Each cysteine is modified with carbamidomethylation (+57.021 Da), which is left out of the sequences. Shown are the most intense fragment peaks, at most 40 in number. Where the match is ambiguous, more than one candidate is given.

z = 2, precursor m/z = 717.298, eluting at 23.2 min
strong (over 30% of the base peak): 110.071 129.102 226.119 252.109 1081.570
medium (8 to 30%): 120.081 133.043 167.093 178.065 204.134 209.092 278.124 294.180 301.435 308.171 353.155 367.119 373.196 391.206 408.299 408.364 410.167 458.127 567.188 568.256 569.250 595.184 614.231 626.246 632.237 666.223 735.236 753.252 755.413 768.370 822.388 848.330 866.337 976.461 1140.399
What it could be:
* CCHHASLCNKF	0.99
Theoretical neutral mass: 1432.5798 Da
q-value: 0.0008
Protein: UPAR/Ly6 domain-containing protein (LOC100630076, F6TW55)
Position in protein: 89-99
Measured neutral mass: 1432.581 Da
Order taken from the database: C1-H3, C8-N9, K10-F11
Annotation: 294.18: y2; 568.26: y4; 768.37: y6; 976.46: y8; 458.13: b3; 595.18: b4; 666.22: b5; 753.25: b6; 866.34: b7; 1140.40: b9; 822.39: y7-NH3; 735.24: b6-H2O; 848.33: b7-H2O; 626.25: b10-NH3²⁺; 133.04: a1; 567.19: a4; 110.07: imm. H; 120.08: imm. F

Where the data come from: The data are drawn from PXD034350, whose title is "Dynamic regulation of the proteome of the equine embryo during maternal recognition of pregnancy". Taxon: Equus caballus. Embryo samples concentrated on 10K Amicon filters, short SDS-PAGE, in-gel reduction, alkylation, LysC and trypsin digestion; nano-LC on a 50 cm C18 EasySpray column coupled to a Q Exactive HF-X, data-dependent acquisition, MaxQuant analysis. Recorded for this sample: material: embryo (conceptus). The protease here was trypsin. Method used for fragmentation: HCD.